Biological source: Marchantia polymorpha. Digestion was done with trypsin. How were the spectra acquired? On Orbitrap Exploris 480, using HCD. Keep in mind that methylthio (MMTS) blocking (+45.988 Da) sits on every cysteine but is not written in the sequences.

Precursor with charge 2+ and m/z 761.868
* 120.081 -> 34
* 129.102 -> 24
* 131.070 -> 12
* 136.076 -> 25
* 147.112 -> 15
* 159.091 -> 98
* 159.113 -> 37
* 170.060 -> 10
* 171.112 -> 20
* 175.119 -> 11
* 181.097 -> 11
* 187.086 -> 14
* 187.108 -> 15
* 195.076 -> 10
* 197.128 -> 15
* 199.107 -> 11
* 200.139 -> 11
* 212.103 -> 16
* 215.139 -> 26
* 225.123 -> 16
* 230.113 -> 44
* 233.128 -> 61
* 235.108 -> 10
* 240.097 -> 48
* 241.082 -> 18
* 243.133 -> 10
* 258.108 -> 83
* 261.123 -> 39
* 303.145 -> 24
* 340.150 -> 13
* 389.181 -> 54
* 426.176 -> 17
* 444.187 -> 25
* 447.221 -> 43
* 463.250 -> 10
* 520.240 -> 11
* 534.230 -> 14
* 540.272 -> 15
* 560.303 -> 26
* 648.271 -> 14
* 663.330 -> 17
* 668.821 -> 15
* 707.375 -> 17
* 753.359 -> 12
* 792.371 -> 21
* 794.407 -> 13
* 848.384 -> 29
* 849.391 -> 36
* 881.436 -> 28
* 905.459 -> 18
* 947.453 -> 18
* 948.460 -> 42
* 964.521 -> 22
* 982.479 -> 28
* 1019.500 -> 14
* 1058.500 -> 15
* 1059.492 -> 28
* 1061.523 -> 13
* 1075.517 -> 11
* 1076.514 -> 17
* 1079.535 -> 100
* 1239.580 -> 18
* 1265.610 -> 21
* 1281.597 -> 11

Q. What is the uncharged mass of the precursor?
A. With 1.00728 as the proton mass, (m/z − 1.00728) × 2 = 1521.721 Da.

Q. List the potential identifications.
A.
1. QEWPTSSFIGNEK (90%)

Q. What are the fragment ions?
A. 147.112 [y1 +K], 447.221 [y4 +GNE], 560.303 [y5 +I], 707.375 [y6 +F], 794.407 [y7 +S], 881.436 [y8 +S], 982.479 [y9 +T], 1079.535 [y10 +P], 540.272 [y10^2], 1265.610 [y11 +W], 258.108 [b2 +QE], 444.187 [b3 +W], 1076.514 [b9], 129.102 [y1-18], 1061.523 [y10-18], 240.097 [b2-18], 241.082 [b2-17], 426.176 [b3-18], 1058.500 [b9-18], 230.113 [a2], 171.112 [int(IG)], 181.097 [int(PT-18)], 199.107 [int(PT)], 235.108 [int(SF)], 520.240 [int(PTSSF)], 120.081 [imm F], 159.091 [imm W]